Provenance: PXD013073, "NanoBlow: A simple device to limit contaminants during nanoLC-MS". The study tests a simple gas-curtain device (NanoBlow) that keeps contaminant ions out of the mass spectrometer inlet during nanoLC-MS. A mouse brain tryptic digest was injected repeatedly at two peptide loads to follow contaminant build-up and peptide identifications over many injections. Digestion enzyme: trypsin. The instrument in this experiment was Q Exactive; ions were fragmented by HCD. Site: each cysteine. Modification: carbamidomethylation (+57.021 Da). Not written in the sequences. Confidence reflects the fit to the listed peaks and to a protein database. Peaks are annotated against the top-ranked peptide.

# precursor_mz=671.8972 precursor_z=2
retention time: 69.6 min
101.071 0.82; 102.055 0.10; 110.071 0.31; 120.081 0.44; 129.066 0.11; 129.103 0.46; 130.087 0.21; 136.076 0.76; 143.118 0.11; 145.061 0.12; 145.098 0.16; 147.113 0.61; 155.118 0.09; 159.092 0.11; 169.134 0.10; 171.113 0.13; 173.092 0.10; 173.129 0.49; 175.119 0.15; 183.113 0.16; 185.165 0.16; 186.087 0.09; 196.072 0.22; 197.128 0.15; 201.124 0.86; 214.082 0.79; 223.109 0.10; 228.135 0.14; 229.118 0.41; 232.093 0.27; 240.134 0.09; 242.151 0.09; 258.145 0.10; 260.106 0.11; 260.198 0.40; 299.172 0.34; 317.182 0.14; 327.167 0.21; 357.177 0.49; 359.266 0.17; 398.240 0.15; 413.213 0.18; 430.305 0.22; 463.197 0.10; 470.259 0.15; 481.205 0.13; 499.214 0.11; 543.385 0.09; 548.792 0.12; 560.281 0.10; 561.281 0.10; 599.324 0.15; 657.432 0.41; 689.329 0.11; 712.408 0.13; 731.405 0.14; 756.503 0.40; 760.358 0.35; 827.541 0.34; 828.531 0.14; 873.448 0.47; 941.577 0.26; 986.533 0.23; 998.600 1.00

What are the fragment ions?
- y_1, 147.113
- y_2, 260.198
- y_3, 359.266
- y_4, 430.305
- y_5, 543.385
- y_6, 657.432
- y_7, 756.503
- y_8, 827.541
- y_9, 941.577
- y_10, 998.600
- b_2, 145.061
- b_3, 232.093
- y_1-H2O, 129.103
- y_1-NH3, 130.087
- b_3-H2O, 214.082
- b_4-H2O, 327.167
- b_6-NH3, 499.214
- internal SLG-H2O, 240.134
- internal SLG, 258.145
- internal NLA, 299.172
- internal AVNL, 398.240

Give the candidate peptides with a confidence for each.
GSSLGNAVNLAVLK
Probability correct: 90%
Another precursor seems to contribute: DLQILAEFHEK, 2+, precursor 671.86. Ions: b_2 229.118, b_3 357.177, y_3 413.213, b_4 470.259, y_4 560.281, y_5 689.329, y_7 873.448, y_8 986.533